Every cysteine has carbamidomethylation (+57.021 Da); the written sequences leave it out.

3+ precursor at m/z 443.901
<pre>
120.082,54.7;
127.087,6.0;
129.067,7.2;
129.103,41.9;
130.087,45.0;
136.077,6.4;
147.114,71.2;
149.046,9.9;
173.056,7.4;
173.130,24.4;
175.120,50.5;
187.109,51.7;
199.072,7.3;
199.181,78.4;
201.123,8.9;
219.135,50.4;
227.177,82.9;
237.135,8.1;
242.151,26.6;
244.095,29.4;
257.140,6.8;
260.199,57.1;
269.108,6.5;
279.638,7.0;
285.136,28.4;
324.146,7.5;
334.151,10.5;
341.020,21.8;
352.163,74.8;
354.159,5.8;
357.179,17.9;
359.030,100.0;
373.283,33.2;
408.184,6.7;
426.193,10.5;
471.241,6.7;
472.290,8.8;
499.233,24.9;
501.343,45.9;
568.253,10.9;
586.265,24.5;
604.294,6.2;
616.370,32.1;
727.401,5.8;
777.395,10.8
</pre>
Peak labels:
- 147.114: y1 +K
- 260.199: y2 +L
- 373.283: y3 +L
- 501.343: y5 +GA
- 616.370: y6 +D
- 352.163: b3 +DVH
- 499.233: b4 +F
- 586.265: b5 +S
- 129.103: y1-H2O
- 130.087: y1-NH3
- 727.401: y7-NH3
- 334.151: b3-H2O
- 568.253: b5-H2O
- 187.109: a2
- 471.241: a4
- 129.067: int. GA
- 173.056: int. DG
- 199.181: int. LL-CO
- 227.177: int. LL
- 237.135: int. VH
- 242.151: int. GAL
- 244.095: int. QD
- 257.140: int. HF-CO
- 285.136: int. HF
- 357.179: int. DGAL
- 120.082: F immonium
Sequences that fit:
  DVHFSQDGALLK	0.99
Calculated monoisotopic mass: 1328.6725 Da; Explained intensity: 71%; Cleavages seen: 8 of 11; Neutral mass: 1328.681 Da

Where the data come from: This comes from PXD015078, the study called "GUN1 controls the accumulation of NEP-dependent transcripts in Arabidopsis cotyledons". This sample is of Arabidopsis thaliana origin. Recorded for this sample: strain: Col-0; genotype: wild type; material: seedlings (cotyledons); treatment: lincomycin; time: 6 days after sowing; extract: soluble protein fraction. Protease: trypsin. The instrument used was Q Exactive.